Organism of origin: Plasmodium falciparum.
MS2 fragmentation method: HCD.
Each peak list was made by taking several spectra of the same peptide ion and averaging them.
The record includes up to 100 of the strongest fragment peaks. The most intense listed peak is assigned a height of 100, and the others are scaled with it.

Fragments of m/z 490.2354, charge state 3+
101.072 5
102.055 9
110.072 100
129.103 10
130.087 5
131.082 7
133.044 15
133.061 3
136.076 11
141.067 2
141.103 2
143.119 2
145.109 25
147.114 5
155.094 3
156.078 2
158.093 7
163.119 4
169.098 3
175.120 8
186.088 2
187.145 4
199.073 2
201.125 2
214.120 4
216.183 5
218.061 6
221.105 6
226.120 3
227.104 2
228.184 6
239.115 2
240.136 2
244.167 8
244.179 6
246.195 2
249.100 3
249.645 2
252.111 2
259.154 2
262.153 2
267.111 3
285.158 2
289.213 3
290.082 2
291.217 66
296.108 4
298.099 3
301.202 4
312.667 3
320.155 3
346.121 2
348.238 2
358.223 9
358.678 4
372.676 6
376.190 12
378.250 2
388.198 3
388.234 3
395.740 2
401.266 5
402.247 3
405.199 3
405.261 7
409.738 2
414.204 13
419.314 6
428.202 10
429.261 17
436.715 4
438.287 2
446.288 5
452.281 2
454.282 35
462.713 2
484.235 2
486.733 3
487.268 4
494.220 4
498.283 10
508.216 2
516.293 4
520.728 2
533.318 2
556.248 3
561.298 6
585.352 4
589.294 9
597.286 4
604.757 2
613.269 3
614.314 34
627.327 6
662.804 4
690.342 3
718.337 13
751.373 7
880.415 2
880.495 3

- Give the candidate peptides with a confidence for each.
  (itraq4)-VNAC(cam)EHC(cam)YK(itraq4) (99%)

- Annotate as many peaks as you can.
  102.055: imm E; 110.072: imm H; 133.044: imm C(cam); 136.076: imm Y; 145.109: tag ion; 158.093: NA-CO internal; 186.088: NA internal; 216.183: a(1); 239.115: EH-CO internal; 244.179: b(1); 249.100: EH-H2O internal; 267.111: EH internal; 290.082: C(cam)E internal; 291.217: y(1); 298.099: HC(cam) internal; 346.121: NAC(cam) internal; 358.223: b(2); 376.190: y(4)(2+); 401.266: a(3); 428.202: b(6)(2+); 429.261: b(3); 454.282: y(2); 484.235: p-H2O(3+); 508.216: b(7)(2+); 520.728: y(6)(2+); 556.248: y(7)(2+); 561.298: a(4); 589.294: b(4); 597.286: y(3)-NH3; 604.757: y(8)-NH3(2+); 613.269: y(8)(2+); 614.314: y(3); 690.342: a(5); 718.337: b(5); 751.373: y(4); 880.415: y(5)

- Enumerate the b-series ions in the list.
  b1, b2, b3, b4, b5, b6 and b7.